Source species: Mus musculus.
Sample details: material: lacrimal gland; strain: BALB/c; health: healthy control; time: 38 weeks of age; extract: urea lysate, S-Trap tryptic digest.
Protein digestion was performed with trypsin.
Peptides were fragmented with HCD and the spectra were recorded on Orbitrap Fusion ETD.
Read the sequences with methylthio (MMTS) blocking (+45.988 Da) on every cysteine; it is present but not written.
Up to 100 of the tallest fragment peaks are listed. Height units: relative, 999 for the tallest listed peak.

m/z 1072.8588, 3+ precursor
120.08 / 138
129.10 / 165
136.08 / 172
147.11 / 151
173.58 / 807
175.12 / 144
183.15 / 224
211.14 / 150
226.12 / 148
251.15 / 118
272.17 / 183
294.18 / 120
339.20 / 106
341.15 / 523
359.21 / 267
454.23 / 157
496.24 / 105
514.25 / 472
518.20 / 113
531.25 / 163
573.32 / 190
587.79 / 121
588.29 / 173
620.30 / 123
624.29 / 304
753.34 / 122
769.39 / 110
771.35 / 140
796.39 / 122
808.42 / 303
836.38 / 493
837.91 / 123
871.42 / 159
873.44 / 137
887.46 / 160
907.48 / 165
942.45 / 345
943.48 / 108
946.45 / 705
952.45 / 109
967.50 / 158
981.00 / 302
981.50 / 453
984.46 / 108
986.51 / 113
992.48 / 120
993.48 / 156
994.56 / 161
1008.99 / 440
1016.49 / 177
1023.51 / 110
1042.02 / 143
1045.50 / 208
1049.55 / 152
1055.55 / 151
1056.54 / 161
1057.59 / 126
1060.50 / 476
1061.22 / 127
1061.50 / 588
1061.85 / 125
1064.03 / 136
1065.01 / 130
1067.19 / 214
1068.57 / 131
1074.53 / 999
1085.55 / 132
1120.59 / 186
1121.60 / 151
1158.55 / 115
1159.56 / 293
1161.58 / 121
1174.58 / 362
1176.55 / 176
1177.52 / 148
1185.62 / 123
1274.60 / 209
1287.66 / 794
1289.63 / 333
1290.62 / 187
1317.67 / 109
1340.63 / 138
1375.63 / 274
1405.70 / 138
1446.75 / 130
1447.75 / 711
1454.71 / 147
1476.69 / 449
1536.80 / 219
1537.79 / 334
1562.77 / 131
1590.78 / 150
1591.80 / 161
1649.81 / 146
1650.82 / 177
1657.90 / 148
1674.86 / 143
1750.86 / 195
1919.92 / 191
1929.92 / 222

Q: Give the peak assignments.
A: b11 at 1287.66, y8 at 946.45, b9 at 1061.50, internal DPQ at 341.15, b7 at 836.38, y9 at 1060.50, y13 at 1476.69, b10 at 1174.58, b5 at 624.29, y10 at 1159.56, y12 at 1375.63, y3 at 359.21, y17 at 1929.92, precursor-NH3(3+) at 1067.19, y11 at 1274.60, y2 at 272.17, b10(2+) M+1 at 588.29, b9(2+) at 531.25, internal DPQL at 454.23, y1 at 175.12, b10(2+) at 587.79, internal PQL at 339.20

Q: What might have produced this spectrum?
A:
1. MQHLNPDPQLIPDQITTDVNPECLVSPR (90%)
Probable second peptide in the scan: LAPITSDPTEAAAVGAVEASFK, charge 2, m/z 1073.06; its peaks: y1 at 147.11, y2 at 294.18, y8 at 808.42, y15 at 1447.75, y16 at 1562.77, y17 at 1649.81, y18 at 1750.86